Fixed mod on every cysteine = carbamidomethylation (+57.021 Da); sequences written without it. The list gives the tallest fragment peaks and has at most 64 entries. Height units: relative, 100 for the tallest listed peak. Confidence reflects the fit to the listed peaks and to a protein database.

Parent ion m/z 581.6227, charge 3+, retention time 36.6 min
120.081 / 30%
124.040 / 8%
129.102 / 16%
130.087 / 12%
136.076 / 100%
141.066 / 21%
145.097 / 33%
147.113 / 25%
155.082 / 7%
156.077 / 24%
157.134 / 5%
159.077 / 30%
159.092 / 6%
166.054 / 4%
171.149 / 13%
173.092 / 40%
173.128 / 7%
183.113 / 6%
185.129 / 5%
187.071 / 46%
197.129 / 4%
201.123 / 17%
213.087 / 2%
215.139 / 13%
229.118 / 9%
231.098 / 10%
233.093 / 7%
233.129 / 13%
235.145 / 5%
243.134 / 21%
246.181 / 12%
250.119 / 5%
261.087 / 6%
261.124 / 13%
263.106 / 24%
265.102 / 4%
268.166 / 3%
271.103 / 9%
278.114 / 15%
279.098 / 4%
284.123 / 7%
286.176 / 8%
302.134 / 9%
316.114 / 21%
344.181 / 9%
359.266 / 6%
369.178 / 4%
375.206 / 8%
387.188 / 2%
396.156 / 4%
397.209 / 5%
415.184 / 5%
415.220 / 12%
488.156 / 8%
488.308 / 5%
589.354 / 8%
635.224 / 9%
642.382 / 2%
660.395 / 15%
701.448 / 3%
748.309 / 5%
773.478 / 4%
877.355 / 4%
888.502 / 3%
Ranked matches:
1) GEEVYNYDIATQ(+0.98)LVK (0.99)
Modifications: deamidation on Q12
Theoretical neutral mass: 1741.8410 Da
Precursor error: +3.0 ppm
Observed mass: 1741.846 Da
Annotated peaks: 147.113 (y1), 246.181 (y2), 359.266 (y3), 488.308 (y4), 589.354 (y5), 660.395 (y6), 773.478 (y7), 888.502 (y8), 187.071 (b2), 316.114 (b3), 415.184 (b4), 129.102 (y1-H2O), 130.087 (y1-NH3), 286.176 (y5-H2O++), 642.382 (y6-H2O), 159.077 (a2), 387.188 (a4), 284.123 (int(ATQ(+0.98)-H2O)), 302.134 (int(ATQ(+0.98))), 344.181 (int(TQ(+0.98)L)), 415.220 (int(IATQ(+0.98))), 136.076 (Y immonium)

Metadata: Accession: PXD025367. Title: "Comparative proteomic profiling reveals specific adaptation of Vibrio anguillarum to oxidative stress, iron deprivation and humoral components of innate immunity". Cultures in LB with 2% salt (LBs20) at 25°C harvested at several OD600 values or grown in M9va with salmon serum; pellet and secretome separated, bead homogenization, TCA precipitation, trypsin digestion, nanoLC-MS/MS on Ultimate 3000 with Q Exactive. The sample: organism: Vibrio anguillarum. Proteolysis was carried out with trypsin. Instrument: Q Exactive (fragmentation by HCD).